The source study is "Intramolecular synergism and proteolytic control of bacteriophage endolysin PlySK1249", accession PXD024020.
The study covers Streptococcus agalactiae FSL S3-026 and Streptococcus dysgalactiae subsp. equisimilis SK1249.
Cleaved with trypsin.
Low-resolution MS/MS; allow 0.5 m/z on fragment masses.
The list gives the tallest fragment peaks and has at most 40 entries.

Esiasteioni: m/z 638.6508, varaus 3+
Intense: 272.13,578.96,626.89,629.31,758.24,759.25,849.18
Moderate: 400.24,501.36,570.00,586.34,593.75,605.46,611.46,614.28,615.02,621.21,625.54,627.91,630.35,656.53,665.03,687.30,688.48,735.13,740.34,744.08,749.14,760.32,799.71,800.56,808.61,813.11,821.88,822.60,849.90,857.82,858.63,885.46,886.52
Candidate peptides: {"AQVESATAPTETVQTQPR": "90%"}
Precursor error: -9.6 ppm
Intensity explained: 58%
Bond coverage: 11 of 17
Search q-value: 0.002
Measured neutral mass: 1912.931 Da
Residues the ladder does not order: A1-Q2, S5-A6, P9-T12, P17-R18
Assigned peaks:
272.13  y2
400.24  y3
501.36  y4
578.96  y10^2
586.34  b6
593.75  b12^2
605.46  y11-18^2
614.28  y11^2
629.31  y5
630.35  y5 iso1
665.03  y12^2
687.30  b7
688.48  b7 iso1
735.13  y14-18^2
740.34  b8-18
744.08  y14^2
758.24  b15^2 or b8
808.61  y15^2
813.11  b16-18^2
821.88  b16^2
857.82  y16^2